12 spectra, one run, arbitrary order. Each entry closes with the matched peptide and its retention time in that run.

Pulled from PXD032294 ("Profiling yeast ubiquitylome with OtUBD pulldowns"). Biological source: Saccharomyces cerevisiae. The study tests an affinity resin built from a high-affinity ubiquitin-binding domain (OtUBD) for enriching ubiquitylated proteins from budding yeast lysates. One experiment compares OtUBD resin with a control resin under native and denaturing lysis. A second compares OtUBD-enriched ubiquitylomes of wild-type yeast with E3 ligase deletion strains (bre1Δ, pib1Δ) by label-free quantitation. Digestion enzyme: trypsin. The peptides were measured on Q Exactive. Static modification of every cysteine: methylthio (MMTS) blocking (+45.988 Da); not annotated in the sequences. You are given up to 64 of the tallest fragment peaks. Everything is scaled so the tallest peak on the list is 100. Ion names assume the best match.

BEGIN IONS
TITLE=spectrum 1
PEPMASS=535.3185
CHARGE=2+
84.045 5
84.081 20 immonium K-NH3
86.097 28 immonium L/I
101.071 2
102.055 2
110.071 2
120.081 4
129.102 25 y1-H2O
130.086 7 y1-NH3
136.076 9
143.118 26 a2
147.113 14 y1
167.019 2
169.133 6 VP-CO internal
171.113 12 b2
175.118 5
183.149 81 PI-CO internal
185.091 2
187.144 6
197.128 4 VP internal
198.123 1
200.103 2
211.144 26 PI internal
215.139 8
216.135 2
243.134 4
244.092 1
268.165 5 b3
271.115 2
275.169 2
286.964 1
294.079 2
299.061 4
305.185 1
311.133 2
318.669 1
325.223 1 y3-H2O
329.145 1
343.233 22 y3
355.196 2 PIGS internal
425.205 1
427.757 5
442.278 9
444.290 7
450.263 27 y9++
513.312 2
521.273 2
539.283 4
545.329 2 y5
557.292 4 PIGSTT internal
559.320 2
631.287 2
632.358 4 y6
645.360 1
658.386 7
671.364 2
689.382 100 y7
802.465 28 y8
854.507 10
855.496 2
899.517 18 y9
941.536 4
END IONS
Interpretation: AVPIGSTTPVK
Confidence: very strong
Next best: nothing close
Recorded at 55.1 min

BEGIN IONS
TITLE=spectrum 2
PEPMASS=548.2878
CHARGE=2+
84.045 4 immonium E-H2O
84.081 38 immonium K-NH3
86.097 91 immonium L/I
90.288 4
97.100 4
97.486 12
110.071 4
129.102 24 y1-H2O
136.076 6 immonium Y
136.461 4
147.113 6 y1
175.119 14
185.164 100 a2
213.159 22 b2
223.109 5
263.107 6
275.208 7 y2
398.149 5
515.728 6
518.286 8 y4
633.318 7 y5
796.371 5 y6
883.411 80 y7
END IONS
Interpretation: LVSYDNEKK
Confidence: very strong
Next best: nothing close
Recorded at 30.1 min

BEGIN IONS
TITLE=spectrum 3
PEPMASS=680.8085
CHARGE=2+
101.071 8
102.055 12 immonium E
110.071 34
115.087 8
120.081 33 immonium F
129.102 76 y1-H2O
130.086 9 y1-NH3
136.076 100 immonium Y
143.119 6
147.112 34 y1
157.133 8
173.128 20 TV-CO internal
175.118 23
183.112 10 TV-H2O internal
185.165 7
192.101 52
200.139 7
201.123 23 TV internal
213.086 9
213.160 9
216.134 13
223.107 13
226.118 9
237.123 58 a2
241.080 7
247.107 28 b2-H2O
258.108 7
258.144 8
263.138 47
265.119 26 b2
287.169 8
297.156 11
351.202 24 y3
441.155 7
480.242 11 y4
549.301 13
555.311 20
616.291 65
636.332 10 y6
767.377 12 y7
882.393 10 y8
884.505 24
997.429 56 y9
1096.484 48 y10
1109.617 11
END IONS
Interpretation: YTVDDMGVEGFK
Confidence: very strong
Next best: nothing close
Recorded at 101.0 min

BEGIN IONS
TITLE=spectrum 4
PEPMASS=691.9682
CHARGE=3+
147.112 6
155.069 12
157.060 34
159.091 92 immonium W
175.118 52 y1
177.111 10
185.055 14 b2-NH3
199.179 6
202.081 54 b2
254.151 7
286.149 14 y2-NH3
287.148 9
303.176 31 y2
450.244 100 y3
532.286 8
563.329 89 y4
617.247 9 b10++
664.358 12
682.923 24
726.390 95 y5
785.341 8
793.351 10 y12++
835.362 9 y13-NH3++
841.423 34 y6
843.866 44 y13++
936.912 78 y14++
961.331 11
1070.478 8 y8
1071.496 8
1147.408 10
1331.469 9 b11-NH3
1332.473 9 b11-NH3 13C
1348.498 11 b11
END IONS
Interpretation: SNWTERDDNDDYLFQR
Confidence: very strong
Next best: nothing close
Recorded at 96.5 min

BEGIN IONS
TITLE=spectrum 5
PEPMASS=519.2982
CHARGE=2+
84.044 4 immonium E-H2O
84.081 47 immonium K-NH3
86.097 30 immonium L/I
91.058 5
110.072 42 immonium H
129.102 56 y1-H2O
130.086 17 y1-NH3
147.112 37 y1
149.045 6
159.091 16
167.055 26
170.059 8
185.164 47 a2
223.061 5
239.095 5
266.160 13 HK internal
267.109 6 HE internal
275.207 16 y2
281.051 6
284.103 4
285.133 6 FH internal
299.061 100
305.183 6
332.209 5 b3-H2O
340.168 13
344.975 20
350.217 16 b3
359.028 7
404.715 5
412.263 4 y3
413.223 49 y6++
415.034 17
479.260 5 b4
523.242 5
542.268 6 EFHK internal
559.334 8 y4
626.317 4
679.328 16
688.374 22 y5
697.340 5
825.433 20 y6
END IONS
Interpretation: LVHEFHKK
Confidence: very strong
Next best: nothing close
Recorded at 20.8 min

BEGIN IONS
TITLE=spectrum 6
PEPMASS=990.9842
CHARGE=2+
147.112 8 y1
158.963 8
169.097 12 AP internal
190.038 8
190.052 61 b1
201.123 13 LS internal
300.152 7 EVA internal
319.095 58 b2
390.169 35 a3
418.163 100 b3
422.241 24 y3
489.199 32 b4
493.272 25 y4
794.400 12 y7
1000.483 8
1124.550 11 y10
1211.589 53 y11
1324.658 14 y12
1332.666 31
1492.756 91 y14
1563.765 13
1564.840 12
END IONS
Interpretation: (+42.01)-M(+15.99)EVAPALSTTQSDVAFQK
Confidence: very strong
Next best: nothing close
Recorded at 109.9 min

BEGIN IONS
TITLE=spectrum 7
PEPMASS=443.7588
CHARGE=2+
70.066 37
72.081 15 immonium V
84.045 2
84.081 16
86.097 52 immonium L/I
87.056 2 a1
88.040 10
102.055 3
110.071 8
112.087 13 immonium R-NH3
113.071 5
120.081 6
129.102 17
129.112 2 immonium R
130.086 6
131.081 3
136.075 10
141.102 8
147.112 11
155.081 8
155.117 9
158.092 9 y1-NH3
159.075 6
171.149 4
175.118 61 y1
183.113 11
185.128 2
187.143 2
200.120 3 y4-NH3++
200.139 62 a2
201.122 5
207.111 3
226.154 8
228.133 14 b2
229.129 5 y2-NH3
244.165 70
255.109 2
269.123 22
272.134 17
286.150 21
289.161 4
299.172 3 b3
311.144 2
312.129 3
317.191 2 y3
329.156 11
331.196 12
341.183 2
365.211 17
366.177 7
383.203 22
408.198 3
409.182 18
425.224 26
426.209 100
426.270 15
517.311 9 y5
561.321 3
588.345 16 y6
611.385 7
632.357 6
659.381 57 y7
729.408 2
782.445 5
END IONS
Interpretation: NIAATVAAR
Confidence: very strong
Next best: nothing close
Recorded at 47.8 min

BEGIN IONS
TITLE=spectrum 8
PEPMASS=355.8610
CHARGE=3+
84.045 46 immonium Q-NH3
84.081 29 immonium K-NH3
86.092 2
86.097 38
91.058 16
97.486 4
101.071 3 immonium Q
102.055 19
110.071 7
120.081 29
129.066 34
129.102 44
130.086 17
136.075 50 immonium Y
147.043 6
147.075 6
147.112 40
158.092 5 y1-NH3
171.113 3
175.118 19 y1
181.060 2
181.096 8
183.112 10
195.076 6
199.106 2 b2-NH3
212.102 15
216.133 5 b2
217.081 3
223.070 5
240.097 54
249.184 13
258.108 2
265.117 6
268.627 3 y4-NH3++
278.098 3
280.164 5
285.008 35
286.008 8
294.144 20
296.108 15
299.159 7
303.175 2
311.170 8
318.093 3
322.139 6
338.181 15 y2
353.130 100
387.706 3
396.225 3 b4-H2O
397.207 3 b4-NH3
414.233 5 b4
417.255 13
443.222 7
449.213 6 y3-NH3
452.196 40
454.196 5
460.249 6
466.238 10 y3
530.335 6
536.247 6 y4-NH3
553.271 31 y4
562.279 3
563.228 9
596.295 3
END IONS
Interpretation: SKPTVSQYR
Confidence: very strong
Next best: nothing close
Recorded at 28.9 min

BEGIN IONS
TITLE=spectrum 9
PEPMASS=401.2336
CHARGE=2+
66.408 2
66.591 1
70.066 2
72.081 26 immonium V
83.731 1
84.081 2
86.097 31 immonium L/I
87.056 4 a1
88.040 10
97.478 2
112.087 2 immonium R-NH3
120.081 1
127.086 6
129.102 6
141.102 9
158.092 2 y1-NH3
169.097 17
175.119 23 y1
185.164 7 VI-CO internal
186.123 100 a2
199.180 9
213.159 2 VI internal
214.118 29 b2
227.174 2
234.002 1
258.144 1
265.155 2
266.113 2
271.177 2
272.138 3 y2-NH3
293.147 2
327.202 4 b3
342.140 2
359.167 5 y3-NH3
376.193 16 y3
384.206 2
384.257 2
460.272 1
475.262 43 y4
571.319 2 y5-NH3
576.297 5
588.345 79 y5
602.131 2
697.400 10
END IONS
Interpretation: NVIVSNR
Confidence: strong
Next best: nothing close
Recorded at 32.0 min

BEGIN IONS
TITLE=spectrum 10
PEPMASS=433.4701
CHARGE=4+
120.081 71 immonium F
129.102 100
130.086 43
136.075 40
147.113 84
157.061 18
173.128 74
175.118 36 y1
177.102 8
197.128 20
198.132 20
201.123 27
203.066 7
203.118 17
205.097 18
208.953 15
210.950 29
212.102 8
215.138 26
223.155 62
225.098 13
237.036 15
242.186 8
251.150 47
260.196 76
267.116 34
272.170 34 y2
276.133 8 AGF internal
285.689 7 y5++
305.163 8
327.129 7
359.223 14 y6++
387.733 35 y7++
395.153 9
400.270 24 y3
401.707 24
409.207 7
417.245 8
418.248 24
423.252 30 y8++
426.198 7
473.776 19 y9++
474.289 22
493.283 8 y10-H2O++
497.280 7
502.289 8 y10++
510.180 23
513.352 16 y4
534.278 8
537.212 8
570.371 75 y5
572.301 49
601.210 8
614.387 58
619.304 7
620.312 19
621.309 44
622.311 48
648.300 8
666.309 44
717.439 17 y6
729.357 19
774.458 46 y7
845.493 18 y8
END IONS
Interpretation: NSSHSNTGTAGFGLKPR
Confidence: very strong
Next best: nothing close
Recorded at 47.9 min

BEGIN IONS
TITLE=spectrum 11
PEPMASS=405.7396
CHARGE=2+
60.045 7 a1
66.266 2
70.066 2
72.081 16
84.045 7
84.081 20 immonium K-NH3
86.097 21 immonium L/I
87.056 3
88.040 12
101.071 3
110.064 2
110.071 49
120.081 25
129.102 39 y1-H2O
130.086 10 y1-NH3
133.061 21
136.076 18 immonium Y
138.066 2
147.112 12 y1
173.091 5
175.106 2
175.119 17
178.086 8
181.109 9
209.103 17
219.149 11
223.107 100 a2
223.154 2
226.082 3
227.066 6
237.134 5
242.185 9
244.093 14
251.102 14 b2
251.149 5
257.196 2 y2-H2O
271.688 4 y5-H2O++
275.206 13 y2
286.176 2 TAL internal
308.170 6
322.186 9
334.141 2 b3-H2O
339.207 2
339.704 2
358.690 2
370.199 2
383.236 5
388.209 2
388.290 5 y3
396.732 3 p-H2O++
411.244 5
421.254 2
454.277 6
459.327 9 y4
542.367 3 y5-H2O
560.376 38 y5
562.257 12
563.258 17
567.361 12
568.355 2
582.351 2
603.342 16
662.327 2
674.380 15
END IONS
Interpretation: SYTALKK
Confidence: very strong
Next best: nothing close
Recorded at 26.6 min

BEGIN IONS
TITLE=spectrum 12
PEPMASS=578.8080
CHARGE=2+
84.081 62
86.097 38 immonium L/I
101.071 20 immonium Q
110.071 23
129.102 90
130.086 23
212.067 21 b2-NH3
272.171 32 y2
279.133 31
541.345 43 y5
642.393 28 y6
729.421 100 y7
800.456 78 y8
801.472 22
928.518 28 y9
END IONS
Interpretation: NNQASTGIVPR
Confidence: very strong
Next best: nothing close
Recorded at 46.4 min